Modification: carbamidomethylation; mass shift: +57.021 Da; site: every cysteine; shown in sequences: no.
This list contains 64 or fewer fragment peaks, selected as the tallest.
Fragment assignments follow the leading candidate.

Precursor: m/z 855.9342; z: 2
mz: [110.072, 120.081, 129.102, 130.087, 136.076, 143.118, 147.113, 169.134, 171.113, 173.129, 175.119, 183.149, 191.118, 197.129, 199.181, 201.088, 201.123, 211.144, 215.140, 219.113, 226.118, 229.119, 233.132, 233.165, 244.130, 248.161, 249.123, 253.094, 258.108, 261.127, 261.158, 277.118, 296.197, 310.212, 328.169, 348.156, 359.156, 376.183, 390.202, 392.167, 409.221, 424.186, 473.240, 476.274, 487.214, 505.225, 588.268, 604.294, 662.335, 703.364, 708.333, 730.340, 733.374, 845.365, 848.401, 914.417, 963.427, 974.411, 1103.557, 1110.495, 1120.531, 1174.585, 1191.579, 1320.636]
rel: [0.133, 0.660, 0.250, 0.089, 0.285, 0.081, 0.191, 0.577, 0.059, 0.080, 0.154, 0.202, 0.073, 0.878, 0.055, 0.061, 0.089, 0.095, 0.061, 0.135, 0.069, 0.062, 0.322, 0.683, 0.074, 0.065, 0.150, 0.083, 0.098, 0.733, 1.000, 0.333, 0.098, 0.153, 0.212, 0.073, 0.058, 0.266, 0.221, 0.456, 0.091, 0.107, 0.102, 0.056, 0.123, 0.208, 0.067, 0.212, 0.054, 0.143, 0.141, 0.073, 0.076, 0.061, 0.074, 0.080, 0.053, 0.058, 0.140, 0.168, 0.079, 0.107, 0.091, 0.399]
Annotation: {"147.113": "y1 +K", "376.183": "y3 +NN(+0.98)", "505.225": "y4 +E", "604.294": "y5 +V", "703.364": "y6 +V", "1103.557": "y10", "1174.585": "y11 +A", "261.158": "b2 +IF", "390.202": "b3 +E", "129.102": "y1-H2O", "130.087": "y1-NH3", "244.130": "y2-H2O", "359.156": "y3-NH3", "487.214": "y4-H2O", "233.165": "a2", "258.108": "int. AGE", "348.156": "int. EFA", "424.186": "int. FEF", "120.081": "imm(F)"}
Peptide: IFEFAGETIVVENN(+0.98)K [0.85]; alternatively IFEFAGETIVVEN(+0.98)NK [0.15]
Same sequence; the site is what is uncertain.
Modifications: deamidation on N14; Precursor error: +1.5 ppm; Measured neutral mass: 1709.854 Da; Stretches of unproven order: I1-F2, G6-I9, N13-N14

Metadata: Species listed for the study: Spodoptera frugiperda and Trichoplusia ni. Sample conditions: strain: Sf21; material: cells; extract: tryptic peptides, high pH reversed-phase prefractionated; method: MaxQuant Andromeda peak list, HCD FTMS. Enzymatic digestion was performed using trypsin. Fragment peaks have been charge-reduced to 1+ wherever their charge could be determined.